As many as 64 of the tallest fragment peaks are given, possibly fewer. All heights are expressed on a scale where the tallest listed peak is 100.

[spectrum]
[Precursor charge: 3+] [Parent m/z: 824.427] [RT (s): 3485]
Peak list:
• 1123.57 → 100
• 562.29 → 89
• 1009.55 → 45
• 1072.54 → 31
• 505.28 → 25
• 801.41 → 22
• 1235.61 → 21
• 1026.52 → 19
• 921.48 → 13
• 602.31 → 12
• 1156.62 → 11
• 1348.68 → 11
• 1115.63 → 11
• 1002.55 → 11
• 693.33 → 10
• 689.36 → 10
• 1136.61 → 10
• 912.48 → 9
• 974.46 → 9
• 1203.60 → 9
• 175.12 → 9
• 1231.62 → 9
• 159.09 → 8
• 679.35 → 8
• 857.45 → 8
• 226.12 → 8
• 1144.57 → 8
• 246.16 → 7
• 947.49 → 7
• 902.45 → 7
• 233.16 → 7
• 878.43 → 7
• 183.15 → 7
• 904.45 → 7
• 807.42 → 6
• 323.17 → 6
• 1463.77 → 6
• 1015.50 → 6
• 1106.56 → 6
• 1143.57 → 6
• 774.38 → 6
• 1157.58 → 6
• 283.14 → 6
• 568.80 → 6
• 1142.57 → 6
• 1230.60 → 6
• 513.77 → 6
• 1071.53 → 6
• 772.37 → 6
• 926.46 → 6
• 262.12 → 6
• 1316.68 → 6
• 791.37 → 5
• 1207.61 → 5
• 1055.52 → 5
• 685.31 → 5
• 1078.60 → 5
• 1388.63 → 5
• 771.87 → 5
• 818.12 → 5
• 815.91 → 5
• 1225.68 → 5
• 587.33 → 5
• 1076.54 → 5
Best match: YPALPFPASQYIPPQPSIEEAR 90%
Formula: C116H171N27O33 | Calculated mass: 2470.2533 Da | Explained intensity: 48% | Bond coverage: 9 of 21 | Taxon: Homo sapiens | Precursor neutral mass: 2470.259 Da | Order taken from the database: Y1-F6, P7-A8, S9-Q10, P14-Q15, P16-E20
What each peak is: 175.12 = y1 | 246.16 = y2 | 801.41 = y7 | 1026.52 = y9 | 513.77 = y9²⁺ | 1123.57 = y10 | 562.29 = y10²⁺ | 689.36 = b6 | 857.45 = b8 | 1072.54 = b10 | 1235.61 = b11 | 1348.68 = b12 | 1055.52 = b10-NH3 | 1207.61 = a11 | 226.12 = int. PQ | 323.17 = int. PPQ

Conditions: Sample origin: Homo sapiens. Enzymatic digestion was performed using trypsin. How were the spectra acquired? On Orbitrap Fusion Lumos, using HCD.